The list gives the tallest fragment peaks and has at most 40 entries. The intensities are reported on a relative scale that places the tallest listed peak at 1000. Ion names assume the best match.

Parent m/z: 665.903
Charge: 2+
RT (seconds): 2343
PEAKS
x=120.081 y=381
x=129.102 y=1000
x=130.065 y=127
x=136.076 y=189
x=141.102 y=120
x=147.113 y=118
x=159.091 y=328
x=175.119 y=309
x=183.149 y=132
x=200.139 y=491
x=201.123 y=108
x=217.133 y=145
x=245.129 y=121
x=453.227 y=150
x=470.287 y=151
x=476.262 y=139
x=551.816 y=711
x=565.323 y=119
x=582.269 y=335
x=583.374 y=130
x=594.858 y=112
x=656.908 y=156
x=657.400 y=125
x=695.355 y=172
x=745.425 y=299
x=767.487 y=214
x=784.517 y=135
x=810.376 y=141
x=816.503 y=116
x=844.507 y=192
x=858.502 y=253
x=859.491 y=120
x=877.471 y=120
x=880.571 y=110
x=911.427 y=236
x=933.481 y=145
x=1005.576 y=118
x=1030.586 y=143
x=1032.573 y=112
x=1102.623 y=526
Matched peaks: 175.119 is y1 +R; 784.517 is y7; 594.858 is y11^2; 844.507 is b9; 470.287 is y4-NH3; 583.374 is y5-NH3; 767.487 is y7-NH3; 880.571 is y8-NH3; 816.503 is a9; 656.908 is precursor-H2O^2; 657.400 is precursor-NH3^2; 120.081 is imm(F)
Top candidate: AAGSFLALLGRVR [0.90]
Formula: C60H103N19O15
Calculated monoisotopic mass: 1329.7881 Da
Intensity explained: 24%
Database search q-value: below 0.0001
Protein: Glucose-6-phosphate isomerase (pgi, B2UNS2)
Location: 449-461
Neutral mass: 1329.791 Da
Order not shown by the fragments: G3-L6, A7-L9, G10-V12

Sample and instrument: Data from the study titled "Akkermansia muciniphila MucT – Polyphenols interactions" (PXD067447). Source species: Akkermansia muciniphila ATCC BAA-835. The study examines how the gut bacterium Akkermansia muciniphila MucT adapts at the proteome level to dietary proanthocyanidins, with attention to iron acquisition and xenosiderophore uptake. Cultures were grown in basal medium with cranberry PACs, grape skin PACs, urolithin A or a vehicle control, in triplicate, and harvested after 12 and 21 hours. Sample conditions: strain: MucT (ATCC BAA-835); material: cells; medium: basal medium; treatment: vehicle control; time: 12 h. Digested with trypsin. Measured on Orbitrap Exploris 480 (HCD).